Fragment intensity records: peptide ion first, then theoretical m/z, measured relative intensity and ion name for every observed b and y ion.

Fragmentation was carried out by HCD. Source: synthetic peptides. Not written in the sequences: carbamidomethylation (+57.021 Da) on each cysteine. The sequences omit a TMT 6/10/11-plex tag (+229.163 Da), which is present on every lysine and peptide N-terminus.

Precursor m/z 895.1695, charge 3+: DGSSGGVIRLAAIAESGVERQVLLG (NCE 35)
345.197 67 b1
529.793 67 b9++
621.854 33 b11++
657.372 33 b12++
685.436 33 y6
713.914 33 b13++
749.433 33 b14++
789.394 67 b7
813.954 100 b15++
857.470 33 b16++
885.981 67 b17++
935.515 67 b18++
1000.036 67 b19++
1057.600 67 y10
1170.156 100 y24++
1257.680 33 y12

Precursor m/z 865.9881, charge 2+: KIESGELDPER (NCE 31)
175.119 10 y1
401.214 100 y3
587.428 5 b1
629.325 4 y5
665.885 8 b8++
700.512 2 b2
778.932 1 b10++
829.555 5 b3
902.421 3 y8
1102.651 4 b6
1144.548 1 y10
1330.762 36 b8
1556.857 1 b10

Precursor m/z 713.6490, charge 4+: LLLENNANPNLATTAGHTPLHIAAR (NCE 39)
175.119 50 y1
246.156 6 y2
317.193 18 y3
343.254 57 b1
389.240 7 y7++
430.277 17 y4
456.338 100 b2
567.336 17 y5
569.422 77 b3
673.370 11 y13++
698.465 73 b4
708.889 9 y14++
777.473 96 y7
812.508 53 b5
870.979 10 y17++
878.521 28 y8
926.551 27 b6
997.588 19 b7
1015.580 16 y9
1072.601 32 y10
1111.631 13 b8
1143.638 21 y11
1244.686 17 y12
1345.734 16 y13
1416.771 18 y14